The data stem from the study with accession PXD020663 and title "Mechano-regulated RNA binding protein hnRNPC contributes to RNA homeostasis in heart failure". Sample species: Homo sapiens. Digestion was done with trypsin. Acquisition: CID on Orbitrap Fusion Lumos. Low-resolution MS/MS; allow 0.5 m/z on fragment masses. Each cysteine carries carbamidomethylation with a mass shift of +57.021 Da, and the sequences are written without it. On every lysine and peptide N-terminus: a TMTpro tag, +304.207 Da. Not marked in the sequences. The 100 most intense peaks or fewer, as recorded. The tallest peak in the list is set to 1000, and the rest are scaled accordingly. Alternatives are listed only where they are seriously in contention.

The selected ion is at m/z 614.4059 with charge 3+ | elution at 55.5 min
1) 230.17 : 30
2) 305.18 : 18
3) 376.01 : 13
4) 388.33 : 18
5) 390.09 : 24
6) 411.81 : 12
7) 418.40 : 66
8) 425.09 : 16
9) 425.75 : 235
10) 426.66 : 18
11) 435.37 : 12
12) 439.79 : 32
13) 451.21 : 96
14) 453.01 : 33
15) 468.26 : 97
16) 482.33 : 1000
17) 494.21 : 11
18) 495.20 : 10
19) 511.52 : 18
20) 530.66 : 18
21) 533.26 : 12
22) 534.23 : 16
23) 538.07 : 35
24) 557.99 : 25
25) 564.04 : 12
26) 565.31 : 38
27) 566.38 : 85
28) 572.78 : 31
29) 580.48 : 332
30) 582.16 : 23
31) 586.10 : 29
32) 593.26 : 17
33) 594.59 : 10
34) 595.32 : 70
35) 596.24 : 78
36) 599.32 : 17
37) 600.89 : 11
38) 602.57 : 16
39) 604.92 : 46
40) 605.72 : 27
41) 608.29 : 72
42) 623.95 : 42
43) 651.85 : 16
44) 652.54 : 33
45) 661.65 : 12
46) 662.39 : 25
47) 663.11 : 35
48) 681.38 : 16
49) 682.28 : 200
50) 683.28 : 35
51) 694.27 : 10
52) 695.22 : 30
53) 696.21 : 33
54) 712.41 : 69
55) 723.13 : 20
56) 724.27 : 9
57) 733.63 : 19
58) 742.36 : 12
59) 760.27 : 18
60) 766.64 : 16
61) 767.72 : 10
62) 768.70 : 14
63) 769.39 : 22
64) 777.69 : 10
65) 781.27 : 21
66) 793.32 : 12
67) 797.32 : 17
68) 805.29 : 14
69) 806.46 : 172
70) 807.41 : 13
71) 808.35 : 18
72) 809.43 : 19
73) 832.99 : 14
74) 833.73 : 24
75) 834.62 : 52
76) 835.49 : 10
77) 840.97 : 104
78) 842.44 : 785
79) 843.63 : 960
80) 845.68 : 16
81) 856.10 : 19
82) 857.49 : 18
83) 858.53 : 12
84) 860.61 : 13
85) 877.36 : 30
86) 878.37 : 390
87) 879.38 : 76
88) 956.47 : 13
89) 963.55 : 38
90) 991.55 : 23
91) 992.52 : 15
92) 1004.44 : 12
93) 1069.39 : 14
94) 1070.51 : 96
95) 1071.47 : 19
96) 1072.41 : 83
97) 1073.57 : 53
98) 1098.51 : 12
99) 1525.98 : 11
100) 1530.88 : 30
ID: LKIPVSGSK - 0.99
Modifications: only the fixed ones; Theoretical neutral mass: 1840.1968 Da; Precursor error: -0.5 ppm; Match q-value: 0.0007; Residues the ladder does not order: none
Peak labels: 425.75: b2(2+), 439.79: y6(2+), 451.21: y1, 482.33: b3(2+), 580.48: b5(2+), 595.32: y3, 608.29: precursor-H2O(3+), 623.95: b6(2+), 652.54: b7(2+), 682.28: y4, 683.28: y4+i, 712.41: y8(2+), 781.27: y5, 878.37: y6, 879.38: y6+i, 963.55: b3, 991.55: y7, 992.52: y7+i